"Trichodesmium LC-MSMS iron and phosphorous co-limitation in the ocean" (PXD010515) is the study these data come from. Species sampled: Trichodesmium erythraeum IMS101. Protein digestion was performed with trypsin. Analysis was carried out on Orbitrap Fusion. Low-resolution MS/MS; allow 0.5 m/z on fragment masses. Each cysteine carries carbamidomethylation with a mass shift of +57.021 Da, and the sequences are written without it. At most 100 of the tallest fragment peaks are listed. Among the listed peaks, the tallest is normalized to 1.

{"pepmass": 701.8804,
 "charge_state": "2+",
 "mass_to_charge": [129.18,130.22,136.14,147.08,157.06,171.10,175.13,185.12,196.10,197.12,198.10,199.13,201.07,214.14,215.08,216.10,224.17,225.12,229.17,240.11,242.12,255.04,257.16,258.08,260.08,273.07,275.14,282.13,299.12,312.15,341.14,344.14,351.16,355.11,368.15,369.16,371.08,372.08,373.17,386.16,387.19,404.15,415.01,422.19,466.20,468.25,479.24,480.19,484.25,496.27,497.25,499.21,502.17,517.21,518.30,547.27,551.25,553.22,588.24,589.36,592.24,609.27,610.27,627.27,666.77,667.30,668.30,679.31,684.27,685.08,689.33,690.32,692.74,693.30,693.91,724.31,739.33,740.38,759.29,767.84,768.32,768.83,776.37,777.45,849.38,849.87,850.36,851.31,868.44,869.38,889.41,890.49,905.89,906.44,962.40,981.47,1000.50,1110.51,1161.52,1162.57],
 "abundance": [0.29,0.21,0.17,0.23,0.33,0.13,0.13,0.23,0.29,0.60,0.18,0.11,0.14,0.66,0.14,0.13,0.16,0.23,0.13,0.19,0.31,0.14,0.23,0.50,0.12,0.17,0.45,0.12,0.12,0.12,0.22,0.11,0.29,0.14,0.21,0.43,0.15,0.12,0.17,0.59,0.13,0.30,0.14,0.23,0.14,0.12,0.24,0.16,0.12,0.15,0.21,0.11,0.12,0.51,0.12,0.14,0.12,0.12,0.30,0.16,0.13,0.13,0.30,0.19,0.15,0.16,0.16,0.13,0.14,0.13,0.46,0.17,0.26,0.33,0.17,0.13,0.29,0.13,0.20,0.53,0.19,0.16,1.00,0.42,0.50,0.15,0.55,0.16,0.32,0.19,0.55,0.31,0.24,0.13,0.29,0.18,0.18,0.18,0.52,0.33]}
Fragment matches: y1 +K = 147.08; y2 +Q = 275.14; y3 +E = 404.15; y4 +L = 517.21; y5 +A = 588.24; y6 +T = 689.33; y7 +S = 776.37; y8 +L = 889.41; y11 +GSQ = 1161.52; b2 +QL = 242.12; b3 +G = 299.12; b4 +S = 386.16; b6 +QL = 627.27; y4-H2O = 499.21; y7-NH3 = 759.29; y9-NH3 = 1000.50; b2-H2O = 224.17; b2-NH3 = 225.12; b3-NH3 = 282.13; b4-H2O = 368.15; b4-NH3 = 369.16; b5-H2O = 496.27; b5-NH3 = 497.25; b6-H2O = 609.27; b6-NH3 = 610.27; b9-H2O = 868.44; b10-H2O = 981.47; b11-H2O = 1110.51; a2 = 214.14; prec-H2O++ = 693.30; b4 isotope = 387.19; y4 isotope = 518.30; y6 isotope = 690.32; y7 isotope = 777.45; y8 isotope = 890.49; y11 isotope = 1162.57
First choice: QLGSQLSTALEQK [very high, 99%]
Mods: none
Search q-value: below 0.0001
Source protein: Methyl-accepting chemotaxis sensory transducer with GAF sensor (Tery_0715, Q118C6)
Protein positions: 595-607
Organism: Trichodesmium erythraeum
Observed mass: 1401.746 Da